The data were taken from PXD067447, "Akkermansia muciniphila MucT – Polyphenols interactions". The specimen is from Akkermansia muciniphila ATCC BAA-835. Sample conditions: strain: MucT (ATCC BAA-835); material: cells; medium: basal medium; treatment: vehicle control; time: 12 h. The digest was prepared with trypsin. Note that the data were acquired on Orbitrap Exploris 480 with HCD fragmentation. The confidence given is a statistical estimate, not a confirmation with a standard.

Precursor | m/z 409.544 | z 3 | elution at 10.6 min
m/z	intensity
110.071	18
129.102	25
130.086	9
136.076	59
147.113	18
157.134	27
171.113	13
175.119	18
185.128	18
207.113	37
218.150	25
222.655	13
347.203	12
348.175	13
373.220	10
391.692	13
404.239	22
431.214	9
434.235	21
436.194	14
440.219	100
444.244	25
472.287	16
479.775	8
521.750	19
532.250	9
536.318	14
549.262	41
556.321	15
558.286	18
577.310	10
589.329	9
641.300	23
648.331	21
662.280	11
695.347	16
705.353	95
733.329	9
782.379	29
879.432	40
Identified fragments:
147.113,y1 +K
218.150,y2 +A
444.244,y4 +PE
558.286,y5 +N
695.347,y6 +H
348.175,y6++
782.379,y7 +S
391.692,y7++
879.432,y8 +P
440.219,y8++
521.750,y9++ +Y
185.128,b2 +IA
129.102,y1-H2O
130.086,y1-NH3
431.214,y8-H2O++
532.250,b10-NH3++
157.134,a2
436.194,int(PSHN)
110.071,immonium H
136.076,immonium Y
Candidate peptides:
* IAYPSHNPEAK, probability 99%
Mods: none
Formula: C55H83N15O17
Monoisotopic mass: 1225.6091 Da
Matched intensity: 55%
Bond coverage: 8 of 10
Protein match: Metal dependent phosphohydrolase (Amuc_0264, B2UMF8)
Order taken from the database: I1-A2, P8-E9
Probably co-isolated: IGVDSATR (2+), giving b2 171.113, y1 175.119, y3 347.203, y4 434.235, y5 549.262, y6 648.331, y7 705.353